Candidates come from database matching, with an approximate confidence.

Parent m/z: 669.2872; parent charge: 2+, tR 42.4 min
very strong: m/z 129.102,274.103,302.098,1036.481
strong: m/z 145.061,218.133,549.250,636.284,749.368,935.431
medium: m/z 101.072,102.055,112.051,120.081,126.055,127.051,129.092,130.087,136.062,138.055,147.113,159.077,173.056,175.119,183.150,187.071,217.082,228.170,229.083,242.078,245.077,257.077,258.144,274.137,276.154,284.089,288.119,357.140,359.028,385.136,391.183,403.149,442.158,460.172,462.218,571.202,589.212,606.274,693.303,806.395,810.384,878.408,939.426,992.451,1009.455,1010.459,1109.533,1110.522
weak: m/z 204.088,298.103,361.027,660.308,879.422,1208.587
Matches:
1. [Carbamidomethyl]-DETGELSSADEK (45%)
2. D[Carbamidomethyl]ETGELSSADEK (25%)
3. DE[Carbamidomethyl]TGELSSADEK (15%)
The fragments leave the site open.
Protein's organism: Homo sapiens
Interpreted peaks for the leading candidate: a2 274.103; b2 302.098; y1-H2O 129.102; y10 1036.481; y9 935.431; y6 636.284; y7 749.368; a1 145.061; y5 549.250; b2-H2O 284.089; y2 276.154; b3 403.149; int(DE) 245.077; y2-H2O 258.144; int(ETG) 288.119; y3 391.183; immonium E 102.055; b3-H2O 385.136; y1 147.113; y8 878.408; b5 589.212; y4 462.218; int(TG) 159.077; int(DE-CO) 217.082; int(GE) 187.071; y1-NH3 130.087; b5-H2O 571.202; b4-H2O 442.158; b4 460.172; b1 173.056

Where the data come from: The sample was taken from Homo sapiens. Recorded for this sample: material: CD4+ T helper cells (TH0 culture); treatment: UV crosslinking; extract: oligo-dT RNA interactome capture eluate, RNase treated. The proteins had been digested by trypsin. The instrument in this experiment was Q Exactive HF; ions were fragmented by HCD.